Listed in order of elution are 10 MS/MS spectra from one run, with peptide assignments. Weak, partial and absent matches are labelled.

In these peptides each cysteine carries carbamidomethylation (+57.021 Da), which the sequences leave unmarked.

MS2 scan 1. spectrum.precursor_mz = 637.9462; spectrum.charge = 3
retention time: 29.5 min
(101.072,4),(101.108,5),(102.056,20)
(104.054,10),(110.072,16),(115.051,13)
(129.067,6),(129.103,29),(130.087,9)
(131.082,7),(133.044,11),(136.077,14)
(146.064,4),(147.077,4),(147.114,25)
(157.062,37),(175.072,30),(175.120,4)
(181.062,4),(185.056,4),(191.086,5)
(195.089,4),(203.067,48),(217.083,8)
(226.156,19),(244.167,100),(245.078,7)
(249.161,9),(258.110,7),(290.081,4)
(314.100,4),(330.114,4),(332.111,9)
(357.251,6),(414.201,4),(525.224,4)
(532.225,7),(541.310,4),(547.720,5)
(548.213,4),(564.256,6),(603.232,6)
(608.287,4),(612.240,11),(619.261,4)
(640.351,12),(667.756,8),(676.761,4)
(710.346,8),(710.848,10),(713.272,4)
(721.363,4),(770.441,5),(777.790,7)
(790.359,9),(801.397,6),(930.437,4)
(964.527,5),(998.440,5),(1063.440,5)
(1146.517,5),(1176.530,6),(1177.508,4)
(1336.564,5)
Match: SDECGTCHGHGVQEIPK picked at isotope +1 - very strong
Molecular formula: C76H119N25O29S2
Observed mass: 1910.817 Da (M+1 peak)
What each peak is:
(101.072,4) immonium Q,(101.108,5) immonium K,(102.056,20) immonium E
(104.054,10) ?,(110.072,16) immonium H,(115.051,13) ?
(129.067,6) ?,(129.103,29) y1-H2O,(130.087,9) y1-NH3
(131.082,7) ?,(133.044,11) immonium C(cam),(136.077,14) ?
(146.064,4) ?,(147.077,4) ?,(147.114,25) y1
(157.062,37) ?,(175.072,30) a2,(175.120,4) ?
(181.062,4) ?,(185.056,4) b2-H2O,(191.086,5) ?
(195.089,4) int(HG),(203.067,48) b2,(217.083,8) int(DE-CO)
(226.156,19) y2-H2O,(244.167,100) y2,(245.078,7) int(DE)
(249.161,9) ?,(258.110,7) int(QE),(290.081,4) int(EC)
(314.100,4) b3-H2O,(330.114,4) ?,(332.111,9) b3
(357.251,6) y3,(414.201,4) int(GVQE),(525.224,4) ?
(532.225,7) ?,(541.310,4) ?,(547.720,5) ?
(548.213,4) ?,(564.256,6) ?,(603.232,6) ?
(608.287,4) ?,(612.240,11) ?,(619.261,4) ?
(640.351,12) ?,(667.756,8) ?,(676.761,4) ?
(710.346,8) y13++,(710.848,10) y13++ isotope,(713.272,4) b13++
(721.363,4) ?,(770.441,5) y7,(777.790,7) b14++
(790.359,9) y14++,(801.397,6) ?,(930.437,4) ?
(964.527,5) y9,(998.440,5) ?,(1063.440,5) ?
(1146.517,5) ?,(1176.530,6) ?,(1177.508,4) ?
(1336.564,5) ?

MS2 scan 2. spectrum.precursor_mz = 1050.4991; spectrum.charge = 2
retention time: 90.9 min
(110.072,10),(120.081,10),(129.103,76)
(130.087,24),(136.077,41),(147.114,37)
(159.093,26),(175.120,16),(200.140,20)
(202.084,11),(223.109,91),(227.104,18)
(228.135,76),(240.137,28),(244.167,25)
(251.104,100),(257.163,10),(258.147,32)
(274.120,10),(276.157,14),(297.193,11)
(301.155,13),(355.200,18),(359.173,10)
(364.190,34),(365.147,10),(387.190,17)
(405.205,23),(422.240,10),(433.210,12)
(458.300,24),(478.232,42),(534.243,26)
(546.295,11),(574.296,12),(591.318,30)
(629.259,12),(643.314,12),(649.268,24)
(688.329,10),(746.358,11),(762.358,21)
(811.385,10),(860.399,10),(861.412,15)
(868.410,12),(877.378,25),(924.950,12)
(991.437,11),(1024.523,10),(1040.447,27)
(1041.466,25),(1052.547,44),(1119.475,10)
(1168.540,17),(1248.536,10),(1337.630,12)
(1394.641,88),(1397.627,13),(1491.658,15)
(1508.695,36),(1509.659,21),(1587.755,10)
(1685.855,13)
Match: SYLNLNPEKYDLDEEEK picked at isotope +1 - very strong
Molecular formula: C92H139N21O35
Observed mass: 2098.984 Da (M+1 peak)
What each peak is:
(110.072,10) ?,(120.081,10) ?,(129.103,76) y1-H2O
(130.087,24) y1-NH3,(136.077,41) immonium Y,(147.114,37) y1
(159.093,26) ?,(175.120,16) ?,(200.140,20) int(LN-CO)
(202.084,11) ?,(223.109,91) a2,(227.104,18) int(PE)
(228.135,76) int(LN),(240.137,28) ?,(244.167,25) ?
(251.104,100) b2,(257.163,10) ?,(258.147,32) y2-H2O
(274.120,10) ?,(276.157,14) y2,(297.193,11) ?
(301.155,13) ?,(355.200,18) int(PEK),(359.173,10) ?
(364.190,34) b3,(365.147,10) ?,(387.190,17) y3-H2O
(405.205,23) y3,(422.240,10) ?,(433.210,12) ?
(458.300,24) ?,(478.232,42) b4,(534.243,26) y4
(546.295,11) ?,(574.296,12) b5-NH3,(591.318,30) b5
(629.259,12) ?,(643.314,12) ?,(649.268,24) y5
(688.329,10) b6-NH3,(746.358,11) ?,(762.358,21) y6
(811.385,10) y13++,(860.399,10) ?,(861.412,15) ?
(868.410,12) y14++,(877.378,25) y7,(924.950,12) y15++
(991.437,11) ?,(1024.523,10) ?,(1040.447,27) y8
(1041.466,25) ?,(1052.547,44) ?,(1119.475,10) ?
(1168.540,17) y9,(1248.536,10) ?,(1337.630,12) b11
(1394.641,88) y11,(1397.627,13) ?,(1491.658,15) y12-NH3
(1508.695,36) y12,(1509.659,21) ?,(1587.755,10) ?
(1685.855,13) ?

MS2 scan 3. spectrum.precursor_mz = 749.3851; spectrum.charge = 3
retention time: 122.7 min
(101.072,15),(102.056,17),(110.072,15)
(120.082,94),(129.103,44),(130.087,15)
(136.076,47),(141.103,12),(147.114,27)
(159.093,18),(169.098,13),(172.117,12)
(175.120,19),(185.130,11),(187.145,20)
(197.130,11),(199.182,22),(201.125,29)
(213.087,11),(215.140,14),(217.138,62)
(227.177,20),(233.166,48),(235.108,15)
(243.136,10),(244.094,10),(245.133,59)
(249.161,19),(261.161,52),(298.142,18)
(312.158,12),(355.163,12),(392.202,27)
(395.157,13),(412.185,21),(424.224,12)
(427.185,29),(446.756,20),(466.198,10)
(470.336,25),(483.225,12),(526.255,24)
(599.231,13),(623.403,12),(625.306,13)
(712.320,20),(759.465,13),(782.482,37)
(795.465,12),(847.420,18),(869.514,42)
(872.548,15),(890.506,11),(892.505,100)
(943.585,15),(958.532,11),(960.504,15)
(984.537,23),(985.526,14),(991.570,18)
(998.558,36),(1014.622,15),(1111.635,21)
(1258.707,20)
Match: N(+0.98)GDDLTIPAEEVVPGDIVHVR - weak
Observed mass: 2245.133 Da
What each peak is:
(101.072,15) ?,(102.056,17) immonium E,(110.072,15) immonium H
(120.082,94) ?,(129.103,44) ?,(130.087,15) ?
(136.076,47) ?,(141.103,12) ?,(147.114,27) ?
(159.093,18) ?,(169.098,13) ?,(172.117,12) ?
(175.120,19) y1,(185.130,11) ?,(187.145,20) ?
(197.130,11) ?,(199.182,22) ?,(201.125,29) ?
(213.087,11) ?,(215.140,14) ?,(217.138,62) ?
(227.177,20) ?,(233.166,48) ?,(235.108,15) ?
(243.136,10) ?,(244.094,10) ?,(245.133,59) ?
(249.161,19) ?,(261.161,52) ?,(298.142,18) ?
(312.158,12) ?,(355.163,12) ?,(392.202,27) ?
(395.157,13) ?,(412.185,21) ?,(424.224,12) ?
(427.185,29) ?,(446.756,20) y8++,(466.198,10) ?
(470.336,25) ?,(483.225,12) ?,(526.255,24) ?
(599.231,13) b6-H2O,(623.403,12) y5,(625.306,13) ?
(712.320,20) b7-H2O,(759.465,13) ?,(782.482,37) ?
(795.465,12) ?,(847.420,18) ?,(869.514,42) ?
(872.548,15) ?,(890.506,11) ?,(892.505,100) y8
(943.585,15) ?,(958.532,11) ?,(960.504,15) ?
(984.537,23) ?,(985.526,14) ?,(991.570,18) y9
(998.558,36) ?,(1014.622,15) ?,(1111.635,21) ?
(1258.707,20) ?

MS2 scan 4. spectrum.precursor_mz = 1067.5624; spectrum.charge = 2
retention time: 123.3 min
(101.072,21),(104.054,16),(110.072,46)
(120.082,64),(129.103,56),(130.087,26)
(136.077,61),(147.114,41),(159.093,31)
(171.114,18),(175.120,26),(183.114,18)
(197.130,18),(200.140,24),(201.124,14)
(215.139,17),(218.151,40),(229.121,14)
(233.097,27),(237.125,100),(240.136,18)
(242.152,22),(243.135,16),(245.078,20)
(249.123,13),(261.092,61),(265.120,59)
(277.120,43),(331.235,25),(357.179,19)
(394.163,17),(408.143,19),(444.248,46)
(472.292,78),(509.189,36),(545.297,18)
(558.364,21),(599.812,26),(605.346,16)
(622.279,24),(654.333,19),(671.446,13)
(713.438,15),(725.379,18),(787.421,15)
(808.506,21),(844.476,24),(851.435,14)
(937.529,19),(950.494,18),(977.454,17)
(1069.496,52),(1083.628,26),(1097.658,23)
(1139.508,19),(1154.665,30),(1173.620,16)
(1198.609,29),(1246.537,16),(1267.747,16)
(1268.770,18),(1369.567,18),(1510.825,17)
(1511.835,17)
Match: TYEDLDQLAFQHIQVIAK picked at isotope +2 - very strong
Molecular formula: C97H150N24O30
Observed mass: 2133.110 Da (M+2 peak)
What each peak is:
(101.072,21) immonium Q,(104.054,16) ?,(110.072,46) immonium H
(120.082,64) immonium F,(129.103,56) y1-H2O,(130.087,26) y1-NH3
(136.077,61) immonium Y,(147.114,41) y1,(159.093,31) ?
(171.114,18) ?,(175.120,26) ?,(183.114,18) ?
(197.130,18) ?,(200.140,24) y2-H2O,(201.124,14) y2-NH3
(215.139,17) ?,(218.151,40) y2,(229.121,14) ?
(233.097,27) ?,(237.125,100) a2,(240.136,18) ?
(242.152,22) ?,(243.135,16) ?,(245.078,20) ?
(249.123,13) ?,(261.092,61) ?,(265.120,59) b2
(277.120,43) ?,(331.235,25) y3,(357.179,19) int(LDQ)
(394.163,17) b3,(408.143,19) int(YED),(444.248,46) ?
(472.292,78) ?,(509.189,36) b4,(545.297,18) ?
(558.364,21) y5,(599.812,26) ?,(605.346,16) ?
(622.279,24) b5,(654.333,19) ?,(671.446,13) y6
(713.438,15) ?,(725.379,18) ?,(787.421,15) ?
(808.506,21) y7,(844.476,24) ?,(851.435,14) ?
(937.529,19) ?,(950.494,18) ?,(977.454,17) ?
(1069.496,52) ?,(1083.628,26) y9,(1097.658,23) ?
(1139.508,19) ?,(1154.665,30) y10,(1173.620,16) ?
(1198.609,29) ?,(1246.537,16) ?,(1267.747,16) y11
(1268.770,18) ?,(1369.567,18) ?,(1510.825,17) y13
(1511.835,17) y13 isotope

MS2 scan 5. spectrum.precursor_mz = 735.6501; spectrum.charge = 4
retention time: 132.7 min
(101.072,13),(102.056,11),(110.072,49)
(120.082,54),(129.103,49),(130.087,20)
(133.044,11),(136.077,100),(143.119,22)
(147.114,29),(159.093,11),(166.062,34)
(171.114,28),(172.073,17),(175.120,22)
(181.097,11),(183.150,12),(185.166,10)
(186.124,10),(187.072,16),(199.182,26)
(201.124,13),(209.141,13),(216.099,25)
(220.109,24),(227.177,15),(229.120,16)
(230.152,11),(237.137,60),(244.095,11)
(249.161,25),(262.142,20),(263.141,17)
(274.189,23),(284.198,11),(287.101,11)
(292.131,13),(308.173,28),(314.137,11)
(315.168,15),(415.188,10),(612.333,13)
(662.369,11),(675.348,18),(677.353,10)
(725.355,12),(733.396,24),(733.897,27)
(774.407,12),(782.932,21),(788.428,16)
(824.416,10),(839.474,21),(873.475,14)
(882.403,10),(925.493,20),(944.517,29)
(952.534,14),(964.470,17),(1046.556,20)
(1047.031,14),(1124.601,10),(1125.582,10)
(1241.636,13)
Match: VHAVTKPLPTDYIACTAFLHDLLVDK picked at isotope +2 - weak
Observed mass: 2938.571 Da (M+2 peak)
What each peak is:
(101.072,13) ?,(102.056,11) ?,(110.072,49) immonium H
(120.082,54) immonium F,(129.103,49) y1-H2O,(130.087,20) y1-NH3
(133.044,11) immonium C(cam),(136.077,100) immonium Y,(143.119,22) ?
(147.114,29) y1,(159.093,11) ?,(166.062,34) ?
(171.114,28) ?,(172.073,17) ?,(175.120,22) ?
(181.097,11) ?,(183.150,12) ?,(185.166,10) ?
(186.124,10) ?,(187.072,16) ?,(199.182,26) ?
(201.124,13) ?,(209.141,13) a2,(216.099,25) ?
(220.109,24) ?,(227.177,15) ?,(229.120,16) ?
(230.152,11) ?,(237.137,60) b2,(244.095,11) ?
(249.161,25) ?,(262.142,20) y2,(263.141,17) ?
(274.189,23) ?,(284.198,11) ?,(287.101,11) ?
(292.131,13) ?,(308.173,28) b3,(314.137,11) int(PTD)
(315.168,15) ?,(415.188,10) ?,(612.333,13) ?
(662.369,11) ?,(675.348,18) ?,(677.353,10) ?
(725.355,12) ?,(733.396,24) ?,(733.897,27) ?
(774.407,12) ?,(782.932,21) ?,(788.428,16) ?
(824.416,10) ?,(839.474,21) y7,(873.475,14) ?
(882.403,10) ?,(925.493,20) ?,(944.517,29) ?
(952.534,14) ?,(964.470,17) ?,(1046.556,20) ?
(1047.031,14) ?,(1124.601,10) ?,(1125.582,10) ?
(1241.636,13) ?

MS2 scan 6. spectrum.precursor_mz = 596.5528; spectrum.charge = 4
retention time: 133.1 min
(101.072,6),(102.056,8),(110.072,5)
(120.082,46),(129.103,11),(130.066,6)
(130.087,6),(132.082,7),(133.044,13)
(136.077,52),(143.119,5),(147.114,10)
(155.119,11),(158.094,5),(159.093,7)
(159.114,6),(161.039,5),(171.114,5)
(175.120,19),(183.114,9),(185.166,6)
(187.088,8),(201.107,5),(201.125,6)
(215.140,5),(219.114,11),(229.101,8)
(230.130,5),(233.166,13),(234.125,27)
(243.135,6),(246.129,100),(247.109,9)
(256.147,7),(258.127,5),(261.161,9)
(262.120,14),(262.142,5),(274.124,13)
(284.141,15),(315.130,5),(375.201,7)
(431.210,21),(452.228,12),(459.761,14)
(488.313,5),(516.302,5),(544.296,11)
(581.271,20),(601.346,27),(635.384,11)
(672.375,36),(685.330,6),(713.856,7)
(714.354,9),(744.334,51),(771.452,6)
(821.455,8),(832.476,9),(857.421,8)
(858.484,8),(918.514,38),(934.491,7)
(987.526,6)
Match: NFLEELKEHTANVLYENYR picked at isotope +1 - strong
Molecular formula: C107H160N28O34
Observed mass: 2382.182 Da (M+1 peak)
What each peak is:
(101.072,6) ?,(102.056,8) immonium E,(110.072,5) immonium H
(120.082,46) immonium F,(129.103,11) ?,(130.066,6) ?
(130.087,6) ?,(132.082,7) ?,(133.044,13) ?
(136.077,52) immonium Y,(143.119,5) ?,(147.114,10) ?
(155.119,11) ?,(158.094,5) y1-NH3,(159.093,7) ?
(159.114,6) ?,(161.039,5) ?,(171.114,5) ?
(175.120,19) y1,(183.114,9) ?,(185.166,6) ?
(187.088,8) ?,(201.107,5) ?,(201.125,6) ?
(215.140,5) ?,(219.114,11) ?,(229.101,8) ?
(230.130,5) ?,(233.166,13) ?,(234.125,27) a2
(243.135,6) ?,(246.129,100) ?,(247.109,9) ?
(256.147,7) ?,(258.127,5) ?,(261.161,9) ?
(262.120,14) b2,(262.142,5) ?,(274.124,13) ?
(284.141,15) ?,(315.130,5) ?,(375.201,7) b3
(431.210,21) ?,(452.228,12) y3,(459.761,14) ?
(488.313,5) ?,(516.302,5) ?,(544.296,11) ?
(581.271,20) y4,(601.346,27) ?,(635.384,11) ?
(672.375,36) ?,(685.330,6) ?,(713.856,7) b12++
(714.354,9) b12++ isotope,(744.334,51) y5,(771.452,6) ?
(821.455,8) ?,(832.476,9) ?,(857.421,8) y6
(858.484,8) ?,(918.514,38) ?,(934.491,7) ?
(987.526,6) ?

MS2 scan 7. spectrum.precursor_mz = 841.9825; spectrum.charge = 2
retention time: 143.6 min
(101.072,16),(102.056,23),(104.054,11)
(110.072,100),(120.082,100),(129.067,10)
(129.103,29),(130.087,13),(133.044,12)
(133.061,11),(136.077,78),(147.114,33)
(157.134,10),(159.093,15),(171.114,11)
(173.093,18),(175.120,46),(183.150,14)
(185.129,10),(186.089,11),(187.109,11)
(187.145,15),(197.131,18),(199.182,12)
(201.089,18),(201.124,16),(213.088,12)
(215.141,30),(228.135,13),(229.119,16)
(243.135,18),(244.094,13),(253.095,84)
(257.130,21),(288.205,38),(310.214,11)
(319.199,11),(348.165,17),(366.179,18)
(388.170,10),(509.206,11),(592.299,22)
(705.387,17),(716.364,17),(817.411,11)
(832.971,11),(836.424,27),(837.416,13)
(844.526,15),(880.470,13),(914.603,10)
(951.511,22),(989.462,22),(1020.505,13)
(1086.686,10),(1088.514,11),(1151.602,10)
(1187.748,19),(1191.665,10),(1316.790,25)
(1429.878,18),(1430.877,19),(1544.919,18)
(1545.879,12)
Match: HDIETTASVITLLLR picked at isotope +1 - very strong
Molecular formula: C74H128N20O24
Observed mass: 1681.950 Da (M+1 peak)
What each peak is:
(101.072,16) ?,(102.056,23) immonium E,(104.054,11) ?
(110.072,100) immonium H,(120.082,100) ?,(129.067,10) ?
(129.103,29) ?,(130.087,13) ?,(133.044,12) ?
(133.061,11) ?,(136.077,78) ?,(147.114,33) ?
(157.134,10) ?,(159.093,15) ?,(171.114,11) ?
(173.093,18) ?,(175.120,46) y1,(183.150,14) ?
(185.129,10) ?,(186.089,11) ?,(187.109,11) ?
(187.145,15) ?,(197.131,18) ?,(199.182,12) ?
(201.089,18) ?,(201.124,16) ?,(213.088,12) ?
(215.141,30) ?,(228.135,13) ?,(229.119,16) ?
(243.135,18) ?,(244.094,13) ?,(253.095,84) b2
(257.130,21) ?,(288.205,38) y2,(310.214,11) ?
(319.199,11) ?,(348.165,17) b3-H2O,(366.179,18) b3
(388.170,10) ?,(509.206,11) ?,(592.299,22) ?
(705.387,17) ?,(716.364,17) ?,(817.411,11) ?
(832.971,11) p-NH3++,(836.424,27) ?,(837.416,13) ?
(844.526,15) ?,(880.470,13) ?,(914.603,10) y8
(951.511,22) ?,(989.462,22) ?,(1020.505,13) ?
(1086.686,10) y10,(1088.514,11) ?,(1151.602,10) ?
(1187.748,19) y11,(1191.665,10) ?,(1316.790,25) y12
(1429.878,18) y13,(1430.877,19) y13 isotope,(1544.919,18) y14
(1545.879,12) ?

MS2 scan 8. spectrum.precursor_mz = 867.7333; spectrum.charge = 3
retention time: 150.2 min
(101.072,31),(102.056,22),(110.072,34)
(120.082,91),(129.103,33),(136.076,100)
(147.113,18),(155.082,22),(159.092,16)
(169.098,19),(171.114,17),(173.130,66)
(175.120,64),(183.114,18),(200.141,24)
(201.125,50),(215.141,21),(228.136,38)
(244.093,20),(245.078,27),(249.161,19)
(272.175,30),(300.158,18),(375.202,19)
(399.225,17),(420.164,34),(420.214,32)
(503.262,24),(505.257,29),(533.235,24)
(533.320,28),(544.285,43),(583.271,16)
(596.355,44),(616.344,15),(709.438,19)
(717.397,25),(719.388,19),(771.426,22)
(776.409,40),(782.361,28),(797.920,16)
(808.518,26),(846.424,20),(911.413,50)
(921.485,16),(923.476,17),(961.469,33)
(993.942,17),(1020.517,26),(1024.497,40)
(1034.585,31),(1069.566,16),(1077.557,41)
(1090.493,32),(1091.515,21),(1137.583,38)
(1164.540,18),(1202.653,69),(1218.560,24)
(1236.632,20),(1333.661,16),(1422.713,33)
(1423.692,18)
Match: LYNEN(+0.98)MFDELLQEDETIQAER - weak; LYN(+0.98)ENMFDELLQEDETIQAER - very weak; LYNENMFDELLQEDETIQAER picked at isotope +1 - very weak
Observed mass: 2600.178 Da
What each peak is, assuming the first:
(101.072,31) immonium Q,(102.056,22) immonium E,(110.072,34) ?
(120.082,91) immonium F,(129.103,33) ?,(136.076,100) immonium Y
(147.113,18) ?,(155.082,22) ?,(159.092,16) ?
(169.098,19) ?,(171.114,17) ?,(173.130,66) ?
(175.120,64) y1,(183.114,18) ?,(200.141,24) ?
(201.125,50) ?,(215.141,21) ?,(228.136,38) ?
(244.093,20) ?,(245.078,27) ?,(249.161,19) a2
(272.175,30) ?,(300.158,18) y5-NH3++,(375.202,19) y3
(399.225,17) ?,(420.164,34) ?,(420.214,32) ?
(503.262,24) y4,(505.257,29) ?,(533.235,24) ?
(533.320,28) ?,(544.285,43) ?,(583.271,16) ?
(596.355,44) ?,(616.344,15) y5,(709.438,19) ?
(717.397,25) y6,(719.388,19) ?,(771.426,22) ?
(776.409,40) ?,(782.361,28) ?,(797.920,16) ?
(808.518,26) ?,(846.424,20) y7,(911.413,50) ?
(921.485,16) ?,(923.476,17) ?,(961.469,33) y8
(993.942,17) ?,(1020.517,26) ?,(1024.497,40) ?
(1034.585,31) ?,(1069.566,16) ?,(1077.557,41) ?
(1090.493,32) y9,(1091.515,21) ?,(1137.583,38) ?
(1164.540,18) ?,(1202.653,69) ?,(1218.560,24) y10
(1236.632,20) ?,(1333.661,16) ?,(1422.713,33) ?
(1423.692,18) ?

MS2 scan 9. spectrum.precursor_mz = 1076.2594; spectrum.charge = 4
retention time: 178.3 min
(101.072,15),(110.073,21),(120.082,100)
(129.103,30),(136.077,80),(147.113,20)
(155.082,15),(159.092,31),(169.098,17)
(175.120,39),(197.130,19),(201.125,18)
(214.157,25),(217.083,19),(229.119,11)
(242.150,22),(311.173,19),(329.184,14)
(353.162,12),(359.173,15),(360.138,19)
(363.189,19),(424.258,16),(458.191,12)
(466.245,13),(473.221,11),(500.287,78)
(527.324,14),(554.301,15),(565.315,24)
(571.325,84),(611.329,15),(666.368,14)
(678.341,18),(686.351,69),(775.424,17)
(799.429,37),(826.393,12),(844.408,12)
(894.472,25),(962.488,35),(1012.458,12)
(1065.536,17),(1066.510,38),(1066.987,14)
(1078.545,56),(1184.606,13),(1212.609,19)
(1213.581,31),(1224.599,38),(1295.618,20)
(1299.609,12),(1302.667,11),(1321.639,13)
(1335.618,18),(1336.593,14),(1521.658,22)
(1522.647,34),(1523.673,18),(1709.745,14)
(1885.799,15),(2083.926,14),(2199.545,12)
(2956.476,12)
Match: TNHLVTVEN(+0.98)GFPGFGVGSEICAQIMESEAFDYLDAPVER picked at isotope +2 - weak; TNHLVTVENGFPGFGVGSEICAQIMESEAFDYLDAPVER picked at isotope +3 - very weak; TNHLVTVENGFPGFGVGSEICAQ(+0.98)IMESEAFDYLDAPVER picked at isotope +2 - very weak
Observed mass: 4301.008 Da (M+2 peak)
What each peak is, assuming the first:
(101.072,15) immonium Q,(110.073,21) immonium H,(120.082,100) immonium F
(129.103,30) ?,(136.077,80) immonium Y,(147.113,20) ?
(155.082,15) int(PG),(159.092,31) ?,(169.098,17) int(AP)
(175.120,39) y1,(197.130,19) int(PV),(201.125,18) int(VT)
(214.157,25) int(QI-CO),(217.083,19) int(SE),(229.119,11) int(VE)
(242.150,22) int(QI),(311.173,19) ?,(329.184,14) ?
(353.162,12) b3,(359.173,15) int(GFPG),(360.138,19) int(CAQ)
(363.189,19) ?,(424.258,16) ?,(458.191,12) ?
(466.245,13) b4,(473.221,11) int(ICAQ),(500.287,78) y4
(527.324,14) ?,(554.301,15) y5-NH3,(565.315,24) b5
(571.325,84) y5,(611.329,15) ?,(666.368,14) b6
(678.341,18) ?,(686.351,69) y6,(775.424,17) ?
(799.429,37) y7,(826.393,12) ?,(844.408,12) ?
(894.472,25) b8,(962.488,35) y8,(1012.458,12) ?
(1065.536,17) ?,(1066.510,38) b10,(1066.987,14) ?
(1078.545,56) ?,(1184.606,13) ?,(1212.609,19) ?
(1213.581,31) b11,(1224.599,38) y10,(1295.618,20) y11
(1299.609,12) ?,(1302.667,11) ?,(1321.639,13) b25-H2O++
(1335.618,18) ?,(1336.593,14) ?,(1521.658,22) ?
(1522.647,34) ?,(1523.673,18) ?,(1709.745,14) ?
(1885.799,15) ?,(2083.926,14) y18,(2199.545,12) ?
(2956.476,12) ?

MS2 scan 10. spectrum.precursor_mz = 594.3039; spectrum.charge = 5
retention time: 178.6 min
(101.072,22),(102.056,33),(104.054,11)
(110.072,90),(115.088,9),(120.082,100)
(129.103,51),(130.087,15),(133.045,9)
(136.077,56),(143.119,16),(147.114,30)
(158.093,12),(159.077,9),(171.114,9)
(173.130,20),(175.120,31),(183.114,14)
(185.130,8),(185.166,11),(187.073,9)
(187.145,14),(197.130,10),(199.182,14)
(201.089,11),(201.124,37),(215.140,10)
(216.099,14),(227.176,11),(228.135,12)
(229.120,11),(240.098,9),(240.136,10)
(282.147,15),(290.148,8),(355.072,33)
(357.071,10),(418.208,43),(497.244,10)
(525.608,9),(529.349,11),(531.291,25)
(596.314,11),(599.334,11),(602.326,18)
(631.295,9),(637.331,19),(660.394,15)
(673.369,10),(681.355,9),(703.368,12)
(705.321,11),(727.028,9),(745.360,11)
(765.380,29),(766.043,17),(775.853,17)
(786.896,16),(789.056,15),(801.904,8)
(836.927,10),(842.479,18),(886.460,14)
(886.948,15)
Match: RYPNQQEHLAHNIAVHAAGADAAIQDR picked at isotope +1 - moderate; RYPNQQEHLAHN(+0.98)IAVHAAGADAAIQDR - very weak; RYPN(+0.98)QQEHLAHNIAVHAAGADAAIQDR - very weak
Observed mass: 2966.483 Da (M+1 peak)
What each peak is, assuming the first:
(101.072,22) immonium Q,(102.056,33) immonium E,(104.054,11) ?
(110.072,90) immonium H,(115.088,9) ?,(120.082,100) ?
(129.103,51) ?,(130.087,15) ?,(133.045,9) ?
(136.077,56) immonium Y,(143.119,16) ?,(147.114,30) ?
(158.093,12) y1-NH3,(159.077,9) ?,(171.114,9) ?
(173.130,20) ?,(175.120,31) y1,(183.114,14) ?
(185.130,8) ?,(185.166,11) ?,(187.073,9) ?
(187.145,14) ?,(197.130,10) ?,(199.182,14) ?
(201.089,11) ?,(201.124,37) ?,(215.140,10) ?
(216.099,14) ?,(227.176,11) ?,(228.135,12) ?
(229.120,11) ?,(240.098,9) ?,(240.136,10) ?
(282.147,15) ?,(290.148,8) y2,(355.072,33) ?
(357.071,10) ?,(418.208,43) y3,(497.244,10) ?
(525.608,9) ?,(529.349,11) ?,(531.291,25) y4
(596.314,11) ?,(599.334,11) ?,(602.326,18) y5
(631.295,9) ?,(637.331,19) ?,(660.394,15) ?
(673.369,10) y6,(681.355,9) ?,(703.368,12) b19+++
(705.321,11) ?,(727.028,9) b20+++,(745.360,11) ?
(765.380,29) b21+++,(766.043,17) ?,(775.853,17) ?
(786.896,16) ?,(789.056,15) b22+++,(801.904,8) ?
(836.927,10) b14++,(842.479,18) ?,(886.460,14) b15++
(886.948,15) ?

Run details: This sample is of Candida albicans origin. Sample conditions: material: isolated mitochondria; extract: FASP trypsin digest. Cleaved with trypsin. The instrument in this experiment was LTQ Orbitrap Elite; ions were fragmented by HCD.